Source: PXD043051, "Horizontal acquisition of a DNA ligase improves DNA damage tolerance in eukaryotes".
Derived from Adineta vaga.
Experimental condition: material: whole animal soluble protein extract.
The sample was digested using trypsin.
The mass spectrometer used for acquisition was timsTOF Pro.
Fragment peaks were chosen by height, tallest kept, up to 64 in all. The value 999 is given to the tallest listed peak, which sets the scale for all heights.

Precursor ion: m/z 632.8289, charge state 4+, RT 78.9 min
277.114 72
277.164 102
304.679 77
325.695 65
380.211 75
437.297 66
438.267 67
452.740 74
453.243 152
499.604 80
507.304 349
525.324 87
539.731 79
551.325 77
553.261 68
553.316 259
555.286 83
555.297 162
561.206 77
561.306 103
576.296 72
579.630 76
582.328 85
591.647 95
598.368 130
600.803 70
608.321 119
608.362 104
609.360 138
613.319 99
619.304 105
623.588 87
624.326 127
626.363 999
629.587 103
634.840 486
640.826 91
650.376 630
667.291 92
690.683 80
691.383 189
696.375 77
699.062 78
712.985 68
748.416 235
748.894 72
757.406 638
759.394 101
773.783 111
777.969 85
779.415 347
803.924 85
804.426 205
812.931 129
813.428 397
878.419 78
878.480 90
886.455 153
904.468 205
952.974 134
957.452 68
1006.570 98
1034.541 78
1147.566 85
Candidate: RAPVTTMFENIFDKVEPHLQR (99%)
Modifications: none | Calculated mass: 2527.3006 Da | Stretches of unproven order: R1-T5, H18-R21
Peaks accounted for: 277.164 [y4^2+], 304.679 [b6-18^2+], 325.695 [y5^2+], 452.740 [b8^2+], 507.304 [b5-18], 525.324 [b5], 553.316 [y4], 561.306 [y9^2+], 598.368 [a6], 608.362 [b6-18], 626.363 [b6], 634.840 [y10^2+], 650.376 [y5], 691.383 [y11^2+], 748.416 [y12^2+], 757.406 [b7], 779.415 [y6], 803.924 [y13-18^2+], 804.426 [y13-17^2+], 812.931 [y13^2+], 878.480 [y7], 886.455 [y14^2+], 904.468 [b8], 1006.570 [y8], 1147.566 [b10]